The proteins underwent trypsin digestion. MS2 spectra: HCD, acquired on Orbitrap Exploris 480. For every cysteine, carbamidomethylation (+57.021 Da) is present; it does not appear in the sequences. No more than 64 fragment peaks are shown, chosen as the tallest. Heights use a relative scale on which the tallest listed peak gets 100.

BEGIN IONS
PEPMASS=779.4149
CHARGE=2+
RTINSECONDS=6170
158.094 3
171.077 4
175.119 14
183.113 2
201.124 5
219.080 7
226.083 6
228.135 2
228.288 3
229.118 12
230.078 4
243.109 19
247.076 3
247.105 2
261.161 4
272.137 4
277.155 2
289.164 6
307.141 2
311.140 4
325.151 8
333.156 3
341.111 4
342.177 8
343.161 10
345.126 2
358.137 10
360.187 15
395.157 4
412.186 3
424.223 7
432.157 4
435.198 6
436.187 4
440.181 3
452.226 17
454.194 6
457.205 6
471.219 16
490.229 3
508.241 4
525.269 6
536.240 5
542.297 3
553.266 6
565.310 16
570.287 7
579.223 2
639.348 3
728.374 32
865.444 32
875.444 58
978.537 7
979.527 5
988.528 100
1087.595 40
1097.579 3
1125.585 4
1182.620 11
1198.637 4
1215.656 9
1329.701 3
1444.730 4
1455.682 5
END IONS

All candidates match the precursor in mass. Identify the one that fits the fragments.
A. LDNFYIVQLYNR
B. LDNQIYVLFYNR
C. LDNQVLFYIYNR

(C)
A count of matched b and y ions gives 11 for A, 10 for B and 15 for C.

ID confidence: good, 90%
Assigned peaks: 158.094 [y_1-NH3] | 175.119 [y_1] | 201.124 [a_2] | 228.135 [internal QV] | 229.118 [b_2] | 230.078 [internal DN] | 243.109 [internal NQ] | 261.161 [internal LF] | 272.137 [y_2-NH3] | 277.155 [internal YI] | 289.164 [y_2] | 311.140 [internal FY] | 325.151 [b_3-H2O] | 342.177 [internal NQV] | 343.161 [b_3] | 358.137 [internal DNQ] | 424.223 [internal LFY] | 435.198 [y_3-NH3] | 452.226 [y_3] | 454.194 [b_4-NH3] | 457.205 [internal DNQV] | 471.219 [b_4] | 542.297 [a_5] | 553.266 [b_5-NH3] | 565.310 [y_4] | 570.287 [b_5] | 728.374 [y_5] | 875.444 [y_6] | 988.528 [y_7] | 1087.595 [y_8] | 1198.637 [y_9-NH3] | 1215.656 [y_9] | 1329.701 [y_10] | 1444.730 [y_11]